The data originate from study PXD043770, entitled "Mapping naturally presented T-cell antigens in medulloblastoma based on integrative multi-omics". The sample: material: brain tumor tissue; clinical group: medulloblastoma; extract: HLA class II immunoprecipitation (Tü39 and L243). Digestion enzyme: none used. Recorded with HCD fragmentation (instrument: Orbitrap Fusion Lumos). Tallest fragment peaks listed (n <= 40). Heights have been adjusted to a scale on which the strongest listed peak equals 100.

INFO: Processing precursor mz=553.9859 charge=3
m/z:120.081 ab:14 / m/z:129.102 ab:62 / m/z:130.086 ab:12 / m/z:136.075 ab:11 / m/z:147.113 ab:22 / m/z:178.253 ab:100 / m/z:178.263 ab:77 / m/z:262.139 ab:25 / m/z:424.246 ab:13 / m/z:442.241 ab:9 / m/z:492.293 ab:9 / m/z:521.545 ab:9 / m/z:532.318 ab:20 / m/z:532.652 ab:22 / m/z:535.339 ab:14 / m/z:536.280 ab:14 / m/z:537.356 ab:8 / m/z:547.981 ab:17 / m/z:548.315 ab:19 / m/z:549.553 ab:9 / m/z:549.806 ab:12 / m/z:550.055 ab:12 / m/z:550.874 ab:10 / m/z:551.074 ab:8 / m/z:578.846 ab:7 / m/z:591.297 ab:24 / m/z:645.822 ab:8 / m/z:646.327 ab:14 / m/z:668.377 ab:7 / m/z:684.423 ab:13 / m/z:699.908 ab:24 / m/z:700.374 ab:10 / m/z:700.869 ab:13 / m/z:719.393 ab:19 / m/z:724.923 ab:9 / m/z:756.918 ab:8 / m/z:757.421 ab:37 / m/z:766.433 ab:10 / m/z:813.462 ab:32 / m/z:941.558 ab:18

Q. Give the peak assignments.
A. y1+ +K at 147.11 | y2+ +D at 262.14 | y5+ +SLE at 591.30 | y6+ +K at 719.39 | y7++ +K at 424.25 | b5+ at 537.36 | b6+ +F at 684.42 | b7+ +E at 813.46 | b8+ +K at 941.56 | b10++ +KS at 578.85 | b12++ +LE at 699.91 | b13++ +D at 757.42 | y1-H2O+ at 129.10 | y1-NH3+ at 130.09 | precursor-H2O+++ at 547.98 | precursor-NH3+++ at 548.32 | imm. F at 120.08

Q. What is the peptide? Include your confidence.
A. GLRPLFEKKSLEDK (confidence 99%)